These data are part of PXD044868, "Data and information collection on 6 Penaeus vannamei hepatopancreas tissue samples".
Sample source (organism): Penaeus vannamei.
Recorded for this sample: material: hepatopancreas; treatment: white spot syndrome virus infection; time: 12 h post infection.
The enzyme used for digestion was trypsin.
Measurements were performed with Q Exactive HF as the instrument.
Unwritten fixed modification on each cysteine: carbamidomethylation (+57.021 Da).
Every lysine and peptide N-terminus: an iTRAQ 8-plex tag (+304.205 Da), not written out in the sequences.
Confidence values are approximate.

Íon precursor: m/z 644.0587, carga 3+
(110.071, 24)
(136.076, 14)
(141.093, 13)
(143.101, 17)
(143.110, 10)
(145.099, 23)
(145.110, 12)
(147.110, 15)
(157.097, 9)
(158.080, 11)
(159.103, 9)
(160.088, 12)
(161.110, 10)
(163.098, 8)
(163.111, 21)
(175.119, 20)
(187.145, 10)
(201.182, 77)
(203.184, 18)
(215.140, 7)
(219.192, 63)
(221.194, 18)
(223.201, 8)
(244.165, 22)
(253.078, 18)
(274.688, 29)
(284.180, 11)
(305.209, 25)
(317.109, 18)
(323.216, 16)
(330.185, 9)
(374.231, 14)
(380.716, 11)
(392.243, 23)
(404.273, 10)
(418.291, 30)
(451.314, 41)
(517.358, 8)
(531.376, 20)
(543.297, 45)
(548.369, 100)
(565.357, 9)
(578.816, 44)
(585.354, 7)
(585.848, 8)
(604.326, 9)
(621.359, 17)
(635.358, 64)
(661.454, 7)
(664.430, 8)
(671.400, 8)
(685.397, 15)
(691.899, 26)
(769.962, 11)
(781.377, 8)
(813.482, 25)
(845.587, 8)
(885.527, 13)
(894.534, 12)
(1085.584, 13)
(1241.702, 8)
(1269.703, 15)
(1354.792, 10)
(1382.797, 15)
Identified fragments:
y1 +K 451.31
y2 +P 548.37
y2++ 274.69
y3 +I 661.45
y11++ 769.96
b1 +S 392.24
b3 +PD 604.33
b4++ +R 380.72
b7 +PLD 1085.58
b7++ 543.30
b8++ +A 578.82
b9 +L 1269.70
b9++ 635.36
b10 +I 1382.80
b10++ 691.90
a10 1354.79
Suggested sequence: SPDRPLDALIPK - high, 99%
Formula: C73[13C]14H148N22[15N]2O24 | Theoretical neutral mass: 1929.1509 Da | Error: +1.8 ppm | Matched intensity: 38% | Cleavages seen: 8 of 11 | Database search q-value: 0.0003 | Measured neutral mass: 1929.154 Da